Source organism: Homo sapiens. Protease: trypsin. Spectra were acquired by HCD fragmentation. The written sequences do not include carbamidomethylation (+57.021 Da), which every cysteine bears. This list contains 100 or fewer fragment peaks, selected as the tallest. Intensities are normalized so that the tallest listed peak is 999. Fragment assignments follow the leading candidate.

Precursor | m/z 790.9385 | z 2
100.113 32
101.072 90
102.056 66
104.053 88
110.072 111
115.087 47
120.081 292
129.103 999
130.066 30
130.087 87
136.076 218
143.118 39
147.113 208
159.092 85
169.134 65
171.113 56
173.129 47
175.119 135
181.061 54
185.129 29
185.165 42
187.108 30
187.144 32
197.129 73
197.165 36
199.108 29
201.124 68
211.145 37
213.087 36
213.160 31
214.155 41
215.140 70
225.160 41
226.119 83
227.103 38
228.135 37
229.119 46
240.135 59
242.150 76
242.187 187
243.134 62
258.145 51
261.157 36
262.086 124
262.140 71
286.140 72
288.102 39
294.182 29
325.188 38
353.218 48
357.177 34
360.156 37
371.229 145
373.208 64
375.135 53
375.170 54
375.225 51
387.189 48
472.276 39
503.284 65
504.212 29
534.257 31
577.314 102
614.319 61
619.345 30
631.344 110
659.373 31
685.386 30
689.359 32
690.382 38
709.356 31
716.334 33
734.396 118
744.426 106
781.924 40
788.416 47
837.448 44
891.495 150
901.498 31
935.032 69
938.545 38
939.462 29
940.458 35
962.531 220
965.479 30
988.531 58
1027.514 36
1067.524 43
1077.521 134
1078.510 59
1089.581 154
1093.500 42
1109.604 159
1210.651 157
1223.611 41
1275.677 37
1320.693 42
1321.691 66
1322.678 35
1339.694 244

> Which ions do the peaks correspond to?
y_1 at 147.113, y_2 at 262.140, y_3 at 375.225, y_4 at 503.284, y_5 at 631.344, y_6 at 744.426, y_7 at 891.495, y_8 at 962.531, y_9 at 1109.604, y_10 at 1210.651, y_11 at 1339.694, y_12 2+ at 734.396, b_2 at 242.187, b_3 at 371.229, b_4 at 472.276, b_5 at 619.345, b_6 at 690.382, b_7 at 837.448, y_1-H2O at 129.103, y_1-NH3 at 130.087, y_5-NH3 at 614.319, y_11-H2O at 1321.691, b_2-NH3 at 225.160, b_3-H2O at 353.218, int. QLD at 357.177, imm Q at 101.072, imm E at 102.056, imm F at 120.081

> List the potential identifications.
1. LKETFAFIQQLDK, almost certain, 99%

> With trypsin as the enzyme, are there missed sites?
1: after K2.

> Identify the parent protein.
Nesprin-2 (SYNE2, Q8WXH0), residues 6017 to 6029.

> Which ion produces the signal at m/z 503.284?
Ion: y_4. m/z: 503.284. Corresponds to the last 4 residues (QLDK), charge 1+.